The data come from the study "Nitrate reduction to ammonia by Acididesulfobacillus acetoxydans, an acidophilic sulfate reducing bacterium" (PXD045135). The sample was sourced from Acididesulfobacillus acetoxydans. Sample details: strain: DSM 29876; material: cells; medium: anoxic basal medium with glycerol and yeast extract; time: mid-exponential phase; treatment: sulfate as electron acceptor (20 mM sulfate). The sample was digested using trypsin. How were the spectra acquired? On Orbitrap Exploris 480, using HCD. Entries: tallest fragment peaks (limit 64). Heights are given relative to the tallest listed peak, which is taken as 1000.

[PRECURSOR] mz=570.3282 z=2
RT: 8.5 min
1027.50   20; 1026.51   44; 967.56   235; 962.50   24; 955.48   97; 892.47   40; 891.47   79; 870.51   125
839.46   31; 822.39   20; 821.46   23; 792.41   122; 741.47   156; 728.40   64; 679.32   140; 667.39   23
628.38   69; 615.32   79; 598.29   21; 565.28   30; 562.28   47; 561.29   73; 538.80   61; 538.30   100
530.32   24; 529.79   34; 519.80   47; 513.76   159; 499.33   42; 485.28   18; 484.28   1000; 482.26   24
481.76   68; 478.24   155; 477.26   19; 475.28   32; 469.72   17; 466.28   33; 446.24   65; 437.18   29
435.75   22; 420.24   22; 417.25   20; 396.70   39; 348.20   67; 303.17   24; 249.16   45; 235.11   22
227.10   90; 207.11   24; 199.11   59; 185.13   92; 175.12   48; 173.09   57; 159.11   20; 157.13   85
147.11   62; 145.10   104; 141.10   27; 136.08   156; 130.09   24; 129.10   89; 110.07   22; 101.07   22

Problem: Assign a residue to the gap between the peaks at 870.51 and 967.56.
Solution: The gap equals 97.05 and corresponds to proline (P), which has a residue mass of 97.05.

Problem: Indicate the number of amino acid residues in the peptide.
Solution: Number of residues: 10.

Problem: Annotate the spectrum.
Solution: 147.11 y1; 499.33 y4; 628.38 y5; 741.47 y6; 870.51 y7; 435.75 y7++; 967.56 y8; 484.28 y8++; 519.80 y9++; 173.09 b2; 129.10 y1-H2O; 130.09 y1-NH3; 475.28 y8-H2O++; 145.10 a2; 199.11 PE-CO internal; 227.10 PE internal

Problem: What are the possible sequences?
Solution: TAPEIERPVK (99%)
Probably mixed in: IAYINKM(+15.99)DR (2+), giving 175.12 y1; 185.13 b2; 348.20 b3; 437.18 y3; 565.28 y4; 679.32 y5; 792.41 y6; 1026.51 y8